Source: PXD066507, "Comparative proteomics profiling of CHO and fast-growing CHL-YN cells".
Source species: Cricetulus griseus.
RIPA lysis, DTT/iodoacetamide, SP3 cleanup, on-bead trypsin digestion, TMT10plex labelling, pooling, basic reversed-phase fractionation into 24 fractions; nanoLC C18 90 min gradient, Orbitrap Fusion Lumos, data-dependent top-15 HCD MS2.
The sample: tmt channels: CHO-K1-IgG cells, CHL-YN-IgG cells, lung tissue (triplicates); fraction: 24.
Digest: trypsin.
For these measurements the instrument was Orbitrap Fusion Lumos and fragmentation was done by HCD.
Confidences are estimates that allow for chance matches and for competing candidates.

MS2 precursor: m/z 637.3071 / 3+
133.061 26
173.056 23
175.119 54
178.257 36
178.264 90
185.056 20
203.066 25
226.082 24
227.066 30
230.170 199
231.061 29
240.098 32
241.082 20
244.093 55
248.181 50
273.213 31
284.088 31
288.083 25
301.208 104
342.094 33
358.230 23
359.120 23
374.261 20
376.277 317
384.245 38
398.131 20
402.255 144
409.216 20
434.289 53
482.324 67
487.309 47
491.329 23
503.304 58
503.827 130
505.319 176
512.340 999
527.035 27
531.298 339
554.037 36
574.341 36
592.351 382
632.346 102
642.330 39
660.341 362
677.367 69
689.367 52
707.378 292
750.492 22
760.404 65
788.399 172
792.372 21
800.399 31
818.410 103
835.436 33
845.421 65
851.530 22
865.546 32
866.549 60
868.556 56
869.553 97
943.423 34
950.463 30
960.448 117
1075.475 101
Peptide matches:
1) (tmt)-ATEEQGDDQDSEK(tmt) (prob. 99%)
Formula: C71[13C]8H126N18[15N]2O34 | Monoisotopic mass: 1908.8954 Da | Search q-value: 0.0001
Fragment assignments: 173.056 = internal GD | 185.056 = internal DS-H2O | 203.066 = internal DS | 230.170 = tag ion | 231.061 = internal DD | 244.093 = internal DQ | 273.213 = a1 | 288.083 = internal GDD | 301.208 = b1 | 359.120 = internal DDQ | 374.261 = a2 | 376.277 = y1 | 384.245 = b2-H2O | 402.255 = b2 | 409.216 = y5-H2O++ | 487.309 = y2-H2O | 503.304 = a3 | 505.319 = y2 | 531.298 = b3 | 574.341 = y3-H2O | 592.351 = y3 | 632.346 = a4 | 642.330 = b4-H2O | 660.341 = b4 | 689.367 = y4-H2O | 707.378 = y4 | 760.404 = a5 | 788.399 = b5 | 818.410 = y5-NH3 | 835.436 = y5 | 845.421 = b6 | 943.423 = b7-NH3 | 950.463 = y6 | 960.448 = b7 | 1075.475 = b8